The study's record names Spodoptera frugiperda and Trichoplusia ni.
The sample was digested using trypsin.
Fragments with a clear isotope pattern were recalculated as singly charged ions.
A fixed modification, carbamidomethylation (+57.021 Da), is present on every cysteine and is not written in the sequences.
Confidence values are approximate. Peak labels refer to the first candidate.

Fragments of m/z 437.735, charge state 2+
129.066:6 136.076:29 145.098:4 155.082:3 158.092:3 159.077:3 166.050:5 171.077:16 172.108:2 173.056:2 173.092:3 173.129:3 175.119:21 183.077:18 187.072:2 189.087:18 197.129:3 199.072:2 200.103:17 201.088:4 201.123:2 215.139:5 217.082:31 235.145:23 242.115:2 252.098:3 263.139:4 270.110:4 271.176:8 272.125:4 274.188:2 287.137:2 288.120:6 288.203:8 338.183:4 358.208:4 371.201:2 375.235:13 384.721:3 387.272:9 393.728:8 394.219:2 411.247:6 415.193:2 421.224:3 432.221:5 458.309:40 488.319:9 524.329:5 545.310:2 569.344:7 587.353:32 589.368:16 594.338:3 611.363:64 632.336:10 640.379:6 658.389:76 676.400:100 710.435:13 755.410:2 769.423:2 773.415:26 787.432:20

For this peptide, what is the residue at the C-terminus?
That is arginine (R).

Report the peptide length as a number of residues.
8 amino acid residues.

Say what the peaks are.
y1-NH3 = 158.092 | y1 = 175.119 | a2 = 189.087 | b2-H2O = 199.072 | b2 = 217.082 | b3-H2O = 270.110 | y2-NH3 = 271.176 | int(AEA) = 272.125 | b3 = 288.120 | y2 = 288.203 | y3 = 387.272 | y4 = 458.309 | y5-H2O = 569.344 | y5 = 587.353 | y6-H2O = 640.379 | y6 = 658.389 | y7-H2O = 755.410 | y7 = 773.415

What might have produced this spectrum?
{"TDAEAVLR": "99%"}

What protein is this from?
Endoplasmin (LOC118262141, A0A9R0EES5, Spodoptera frugiperda), residues 47 to 54; it is shared, with other genes numbering 3.